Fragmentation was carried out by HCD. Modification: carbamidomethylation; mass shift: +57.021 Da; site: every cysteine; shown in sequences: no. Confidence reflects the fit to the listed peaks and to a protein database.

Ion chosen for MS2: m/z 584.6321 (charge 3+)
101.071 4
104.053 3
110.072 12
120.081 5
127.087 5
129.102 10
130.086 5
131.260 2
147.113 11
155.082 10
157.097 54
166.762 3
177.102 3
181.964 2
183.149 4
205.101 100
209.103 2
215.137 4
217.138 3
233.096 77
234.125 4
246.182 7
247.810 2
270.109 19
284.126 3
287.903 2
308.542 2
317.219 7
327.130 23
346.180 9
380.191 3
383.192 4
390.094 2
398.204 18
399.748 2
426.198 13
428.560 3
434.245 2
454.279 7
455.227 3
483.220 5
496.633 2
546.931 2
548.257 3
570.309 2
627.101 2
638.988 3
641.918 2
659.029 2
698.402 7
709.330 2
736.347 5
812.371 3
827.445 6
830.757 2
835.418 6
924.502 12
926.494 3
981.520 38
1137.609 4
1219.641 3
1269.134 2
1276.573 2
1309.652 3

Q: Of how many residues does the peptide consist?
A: 17 residues.

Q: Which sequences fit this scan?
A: TMLPGDGVGPELMHAVK
Confidence: 99%

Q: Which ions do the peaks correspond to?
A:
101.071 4 ?
104.053 3 M immonium
110.072 12 H immonium
120.081 5 ?
127.087 5 internal-PG-CO
129.102 10 y1-H2O
130.086 5 y1-NH3
131.260 2 ?
147.113 11 y1
155.082 10 internal-PG
157.097 54 internal-GV
166.762 3 ?
177.102 3 ?
181.964 2 ?
183.149 4 ?
205.101 100 a2
209.103 2 internal-HA
215.137 4 ?
217.138 3 ?
233.096 77 b2
234.125 4 ?
246.182 7 y2
247.810 2 ?
270.109 19 internal-PGD
284.126 3 internal-GPE
287.903 2 ?
308.542 2 ?
317.219 7 y3
327.130 23 internal-PGDG
346.180 9 b3
380.191 3 ?
383.192 4 internal-LPGD
390.094 2 ?
398.204 18 ?
399.748 2 ?
426.198 13 internal-PGDGV
428.560 3 ?
434.245 2 ?
454.279 7 y4
455.227 3 ?
483.220 5 internal-PGDGVG
496.633 2 ?
546.931 2 ?
548.257 3 ?
570.309 2 ?
627.101 2 ?
638.988 3 ?
641.918 2 ?
659.029 2 ?
698.402 7 y6
709.330 2 b14-H2O(2+)
736.347 5 ?
812.371 3 ?
827.445 6 y7
830.757 2 ?
835.418 6 ?
924.502 12 y8
926.494 3 ?
981.520 38 y9
1137.609 4 y11
1219.641 3 ?
1269.134 2 ?
1276.573 2 ?
1309.652 3 y13

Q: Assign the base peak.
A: Assignment for m/z 205.101: a2, i.e. the first 2 residues (TM), charge 1+, minus CO.

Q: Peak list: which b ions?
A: b2 and b3.

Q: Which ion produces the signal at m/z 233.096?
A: mz=233.096; ion=b2; description=the first 2 residues (TM), charge 1+